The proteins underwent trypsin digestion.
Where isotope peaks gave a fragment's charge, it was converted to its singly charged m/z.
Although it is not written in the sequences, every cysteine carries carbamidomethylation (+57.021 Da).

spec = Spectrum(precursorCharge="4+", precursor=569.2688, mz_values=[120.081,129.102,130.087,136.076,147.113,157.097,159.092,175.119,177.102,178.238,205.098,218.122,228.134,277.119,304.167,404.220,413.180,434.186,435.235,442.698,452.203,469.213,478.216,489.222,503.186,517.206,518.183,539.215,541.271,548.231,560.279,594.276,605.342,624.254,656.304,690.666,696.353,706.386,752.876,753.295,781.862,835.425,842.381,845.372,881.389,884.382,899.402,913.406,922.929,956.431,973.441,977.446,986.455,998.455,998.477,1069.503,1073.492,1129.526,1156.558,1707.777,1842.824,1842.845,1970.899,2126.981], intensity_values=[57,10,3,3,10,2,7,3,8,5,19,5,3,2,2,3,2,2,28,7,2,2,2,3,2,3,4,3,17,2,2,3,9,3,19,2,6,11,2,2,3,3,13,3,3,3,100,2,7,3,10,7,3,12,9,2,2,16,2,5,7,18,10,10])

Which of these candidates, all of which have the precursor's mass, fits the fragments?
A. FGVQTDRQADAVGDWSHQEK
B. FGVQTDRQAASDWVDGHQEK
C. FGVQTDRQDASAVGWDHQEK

The peptide is FGVQTDRQDASAVGWDHQEK (C). b and y ions that find a matching peak: 10 for A, 10 for B and 15 for C.

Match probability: 99%
Fragment ions: 899.40 is y7, 120.08 is immonium F, 656.30 is y5, 205.10 is b2, 1842.85 is y16, 541.27 is y4, 842.38 is y6, 129.10 is y1-H2O, 147.11 is y1, 2126.98 is y19, 1970.90 is y17, 998.48 is y8, 177.10 is a2, 159.09 is immonium W, 977.45 is y17-NH3++, 404.22 is y3, 130.09 is y1-NH3, 228.13 is internal VQ, 881.39 is y7-H2O, 594.28 is b11-H2O++, 913.41 is y16-NH3++, 304.17 is b3, 157.10 is internal GV, 413.18 is y6-NH3++, 690.67 is y18+++, 1069.50 is y9, 1156.56 is y10